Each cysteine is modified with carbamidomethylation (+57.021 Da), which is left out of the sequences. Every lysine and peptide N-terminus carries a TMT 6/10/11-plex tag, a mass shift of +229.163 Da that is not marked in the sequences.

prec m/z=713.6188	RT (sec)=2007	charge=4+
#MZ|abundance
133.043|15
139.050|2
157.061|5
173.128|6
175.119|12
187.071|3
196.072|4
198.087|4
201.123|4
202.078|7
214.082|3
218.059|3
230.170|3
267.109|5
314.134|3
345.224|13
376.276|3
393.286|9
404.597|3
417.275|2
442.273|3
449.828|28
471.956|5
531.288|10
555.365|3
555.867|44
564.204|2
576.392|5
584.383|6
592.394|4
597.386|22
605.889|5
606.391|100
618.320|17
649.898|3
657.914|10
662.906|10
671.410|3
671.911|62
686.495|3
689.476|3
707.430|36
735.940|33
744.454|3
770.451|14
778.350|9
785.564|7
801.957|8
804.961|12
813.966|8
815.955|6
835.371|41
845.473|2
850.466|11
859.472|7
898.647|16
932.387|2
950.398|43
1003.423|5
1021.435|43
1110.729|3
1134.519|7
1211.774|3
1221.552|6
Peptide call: KVVLPDTMAGCSLADGCSGEGLR
Conf.: high
Runners-up: none in contention
Mods: only the fixed ones
Molecular formula: C113[13C]8H205N31[15N]2O39S3
Precursor mass error: +0.6 ppm
Backbone bonds with an ion: 18 of 22
Neutral mass: 2850.446 Da
Stretches of unproven order: K1-V2, P5-D6, G19-E20, G21-L22
Ions assigned: imm(C(cam)) (133.043) | internal-SL-CO (173.128) | y1 (175.119) | internal-AD (187.071) | internal-SL (201.123) | internal-GC (218.059) | whole tag (230.170) | internal-PDT (314.134) | y3 (345.224) | b3^2+ (393.286) | b4^2+ (449.828) | y5 (531.288) | b6^2+ (555.867) | b7-H2O^2+ (597.386) | b7^2+ (606.391) | y6 (618.320) | b8-H2O^2+ (662.906) | b8^2+ (671.911) | b2 (686.495) | b9^2+ (707.430) | b10^2+ (735.940) | y7 (778.350) | b3 (785.564) | b11^2+ (815.955) | y8 (835.371) | b12-H2O^2+ (850.466) | b12^2+ (859.472) | b4 (898.647) | y9-H2O (932.387) | y9 (950.398) | y10-H2O (1003.423) | y10 (1021.435) | b6 (1110.729) | y11 (1134.519) | b7 (1211.774) | y12 (1221.552)

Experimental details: The sample was taken from Chryseobacterium sp. P567. Sample conditions: strain: WX1; material: cells; time: 24 h; medium: doxycycline degradation medium. Proteolytic enzyme: trypsin. The mass spectrometer used was Orbitrap Exploris 480, with HCD as the fragmentation method.